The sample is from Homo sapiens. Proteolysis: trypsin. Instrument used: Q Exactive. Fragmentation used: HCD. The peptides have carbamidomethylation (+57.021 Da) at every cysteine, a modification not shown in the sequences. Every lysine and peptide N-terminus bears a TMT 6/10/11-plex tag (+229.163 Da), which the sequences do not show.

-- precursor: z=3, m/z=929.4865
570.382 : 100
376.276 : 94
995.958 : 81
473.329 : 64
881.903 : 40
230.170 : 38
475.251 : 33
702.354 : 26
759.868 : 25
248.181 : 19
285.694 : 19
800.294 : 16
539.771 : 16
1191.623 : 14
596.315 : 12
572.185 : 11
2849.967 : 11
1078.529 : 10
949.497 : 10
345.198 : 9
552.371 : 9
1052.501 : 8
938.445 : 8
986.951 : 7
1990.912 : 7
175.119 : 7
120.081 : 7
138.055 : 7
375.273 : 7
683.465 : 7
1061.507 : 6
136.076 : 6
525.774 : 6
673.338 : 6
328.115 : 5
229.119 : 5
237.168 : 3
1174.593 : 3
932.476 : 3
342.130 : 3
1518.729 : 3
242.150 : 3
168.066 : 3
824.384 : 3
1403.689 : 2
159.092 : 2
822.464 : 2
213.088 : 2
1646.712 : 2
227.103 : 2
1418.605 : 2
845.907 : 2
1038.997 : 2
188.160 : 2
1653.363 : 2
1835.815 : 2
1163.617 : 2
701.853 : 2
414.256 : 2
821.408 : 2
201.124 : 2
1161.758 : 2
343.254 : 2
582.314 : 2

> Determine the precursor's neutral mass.
M = (m/z − 1.00728) × 3 = 2785.438 Da.

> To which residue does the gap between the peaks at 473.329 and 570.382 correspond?
A residue mass of 97.053, that of proline (P), matches the observed gap of 97.053.

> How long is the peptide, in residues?
Number of residues: 20.

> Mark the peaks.
376.276,y1 +K
473.329,y2 +P
237.168,y2^2+
570.382,y3 +P
285.694,y3^2+
683.465,y4 +I
345.198,b1 +D
949.497,b6
475.251,b6^2+
1078.529,b7 +E
539.771,b7^2+
1191.623,b8 +I
596.315,b8^2+
1403.689,b10 +PD
702.354,b10^2+
1518.729,b11 +D
759.868,b11^2+
824.384,b12^2+ +E
881.903,b13^2+ +D
938.445,b14^2+ +L
1990.912,b15 +D
995.958,b15^2+
1052.501,b16^2+ +L
552.371,y3-H2O
932.476,b6-NH3
1061.507,b7-NH3
1174.593,b8-NH3
986.951,b15-H2O^2+
201.124,internal LD-CO
213.088,internal PD
229.119,internal LD
328.115,internal PDD
572.185,internal PDDED
136.076,imm. Y
230.170,cleaved tag

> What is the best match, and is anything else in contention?
DGYRLDEIPDDEDLDLIPPK
Match confidence: very strong